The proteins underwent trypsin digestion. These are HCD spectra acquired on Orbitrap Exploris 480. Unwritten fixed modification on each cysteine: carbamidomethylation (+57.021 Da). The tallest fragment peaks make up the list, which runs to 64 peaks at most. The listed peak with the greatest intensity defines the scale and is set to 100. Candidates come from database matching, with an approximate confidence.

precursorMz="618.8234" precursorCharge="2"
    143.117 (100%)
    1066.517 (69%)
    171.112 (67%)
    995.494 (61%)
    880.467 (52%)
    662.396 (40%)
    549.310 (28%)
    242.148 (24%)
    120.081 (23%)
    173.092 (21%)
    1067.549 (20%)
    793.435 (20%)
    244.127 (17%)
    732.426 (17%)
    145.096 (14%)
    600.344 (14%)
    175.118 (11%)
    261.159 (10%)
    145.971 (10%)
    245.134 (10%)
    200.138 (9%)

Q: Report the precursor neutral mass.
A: Evaluating 2 × (m/z − 1.00728) gives 1235.632 Da.

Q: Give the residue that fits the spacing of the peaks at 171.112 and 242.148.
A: They sit 71.036 apart, and that matches alanine (A) (residue mass 71.037).

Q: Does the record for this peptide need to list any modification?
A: No reportable modification.

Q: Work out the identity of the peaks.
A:
a2	143.117
b2	171.112
y8	995.494
y7	880.467
y5	662.396
y4	549.310
b3	242.148
imm F	120.081
y6	793.435
y1	175.118
FL internal	261.159

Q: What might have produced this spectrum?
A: GLADSMINFLR, 99%

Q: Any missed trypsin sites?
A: Zero missed sites.